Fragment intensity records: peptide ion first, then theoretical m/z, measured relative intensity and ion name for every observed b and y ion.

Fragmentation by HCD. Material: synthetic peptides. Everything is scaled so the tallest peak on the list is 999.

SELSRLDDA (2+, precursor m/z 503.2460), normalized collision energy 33
205.0819=130 <y2>
217.0819=849 <b2>
320.1089=10 <y3>
330.1660=30 <b3>
395.2087=30 <y7^2+>
433.1929=10 <y4>
573.2991=60 <b5>
589.2940=70 <y5>
676.3260=569 <y6>
686.3832=30 <b6>
789.4101=999 <y7>
801.4101=90 <b7>
916.4371=50 <b8>
918.4527=30 <y8>

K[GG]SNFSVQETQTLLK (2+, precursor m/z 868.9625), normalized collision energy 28
147.1128=220 <y1>
260.1969=320 <y2>
330.1772=350 <b2>
373.2809=160 <y3>
444.2201=350 <b3>
474.3286=230 <y4>
591.2885=430 <b4>
602.3872=120 <y5>
678.3206=230 <b5>
682.8257=90 <b11^2+>
703.4349=390 <y6>
739.3677=30 <b12^2+>
777.3890=360 <b6>
832.4775=430 <y7>
905.4476=130 <b7>
960.5360=849 <y8>
1034.4901=140 <b8>
1059.6045=509 <y9>
1135.5378=60 <b9>
1146.6365=999 <y10>
1263.5964=50 <b10>
1293.7048=509 <y11>
1364.6440=80 <b11>
1407.7478=500 <y12>
1477.7281=130 <b12>
1494.7799=290 <y13>
1590.8123=50 <b13>

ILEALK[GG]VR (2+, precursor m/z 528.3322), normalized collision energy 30
175.1190=70 <y1>
227.1754=290 <b2>
274.1874=90 <y2>
315.2083=20 <y4^2+>
356.2180=80 <b3>
427.2551=110 <b4>
471.7902=70 <y7^2+>
516.3253=170 <y3>
629.4093=190 <y4>
700.4464=380 <y5>
829.4890=999 <y6>
942.5731=190 <y7>

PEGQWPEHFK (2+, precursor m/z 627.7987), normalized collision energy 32
147.1128=100 <y1>
227.1026=529 <b2>
284.1241=220 <b3>
294.1812=250 <y2>
412.1827=310 <b4>
422.2110=20 <y6^2+>
431.2401=340 <y3>
481.2118=160 <b8^2+>
514.7510=30 <y8^2+>
554.7460=30 <b9^2+>
560.2827=60 <y4>
579.2723=20 <y9^2+>
598.2620=160 <b5>
657.3355=999 <y5>
695.3148=20 <b6>
824.3574=80 <b7>
843.4148=370 <y6>
961.4163=80 <b8>
971.4734=30 <y7>
1028.4949=599 <y8>
1108.4846=20 <b9>
1157.5375=290 <y9>

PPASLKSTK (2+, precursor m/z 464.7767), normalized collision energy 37
147.1128=999 <y1>
195.1128=180 <b2>
248.1605=220 <y2>
266.1499=80 <b3>
332.2054=70 <y6^2+>
335.1925=440 <y3>
353.1819=110 <b4>
367.7240=70 <y7^2+>
416.2504=889 <y8^2+>
463.2875=350 <y4>
466.2660=90 <b5>
576.3715=240 <y5>
594.3610=190 <b6>
663.4036=669 <y6>
681.3930=100 <b7>
734.4407=819 <y7>
831.4935=999 <y8>

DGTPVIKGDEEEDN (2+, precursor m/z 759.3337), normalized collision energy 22
133.0608=130 <y1>
173.0557=20 <b2>
248.0877=240 <y2>
274.1034=250 <b3>
377.1303=70 <y3>
442.2296=10 <b9^2+>
470.2245=70 <b5>
506.1729=40 <y4>
583.3086=80 <b6>
622.7857=999 <y11^2+>
635.2155=10 <y5>
635.7935=20 <b12^2+>
673.3095=50 <y12^2+>
693.3070=140 <b13^2+>
711.4036=20 <b7>
807.2639=50 <y7>
883.4520=30 <b9>
935.3589=100 <y8>
1012.4946=40 <b10>
1048.4429=90 <y9>
1141.5371=70 <b11>
1147.5114=20 <y10>
1244.5641=180 <y11>
1270.5797=100 <b12>
1385.6067=40 <b13>

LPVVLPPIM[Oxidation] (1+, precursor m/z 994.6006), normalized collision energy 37
166.0532=90 <y1>
211.1441=390 <b2>
279.1373=60 <y2>
310.2125=390 <b3>
376.1901=290 <y3>
409.2809=90 <b4>
473.2428=999 <y4>
522.3650=20 <b5>
586.3269=10 <y5>

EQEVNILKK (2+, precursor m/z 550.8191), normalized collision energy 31
147.1128=330 <y1>
258.1085=230 <b2>
275.2078=410 <y2>
357.7473=60 <y6^2+>
387.1510=70 <b3>
388.2918=330 <y3>
422.2686=70 <y7^2+>
486.2195=20 <b4>
486.2979=80 <y8^2+>
501.3759=170 <y4>
600.2624=20 <b5>
615.4188=729 <y5>
713.3464=50 <b6>
714.4872=539 <y6>
843.5298=999 <y7>
954.5255=80 <b8>

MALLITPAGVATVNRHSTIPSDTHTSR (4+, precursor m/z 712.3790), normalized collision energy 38
175.1190=380 <y1>
203.0849=999 <b2>
262.1510=60 <y2>
301.1562=40 <y5^2+>
316.1689=929 <b3>
363.1987=90 <y3>
372.1878=20 <y10^3+>
429.2530=160 <b4>
450.7121=110 <y8^2+>
500.2576=80 <y4>
578.3224=30 <b17^3+>
601.3052=809 <y5>
627.3171=30 <y17^3+>
679.3471=100 <y19^3+>
716.3322=80 <y6>
735.3771=50 <y21^3+>
803.3642=130 <y7>
804.8955=110 <y14^2+>
854.4297=90 <y15^2+>
900.4170=729 <y8>
904.9536=200 <y16^2+>
940.4721=450 <y17^2+>
990.0063=80 <y18^2+>
1013.5010=90 <y9>
1018.5170=370 <y19^2+>
1054.0356=360 <y20^2+>
1102.5620=280 <y21^2+>
1114.5487=90 <y10>
1201.5808=50 <y11>
1338.6396=60 <y12>

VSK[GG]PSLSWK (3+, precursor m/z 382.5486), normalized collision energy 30
147.1128=270 <y1>
187.1077=110 <b2>
210.6157=20 <y3^2+>
333.1921=280 <y2>
359.2001=280 <y6^2+>
420.2242=539 <y3>
429.2456=70 <b3>
480.2691=80 <y7^2+>
523.7851=20 <y8^2+>
533.3082=230 <y4>
613.3304=30 <b5>
620.3402=400 <y5>
717.3930=999 <y6>

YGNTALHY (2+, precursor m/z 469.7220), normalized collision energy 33
182.0812=120 <y1>
221.0921=250 <b2>
319.1401=999 <y2>
335.1350=50 <b3>
432.2242=210 <y3>
436.1827=20 <b4>
503.2613=120 <y4>
604.3090=130 <y5>
718.3519=130 <y6>
757.3628=70 <b7>
775.3734=360 <y7>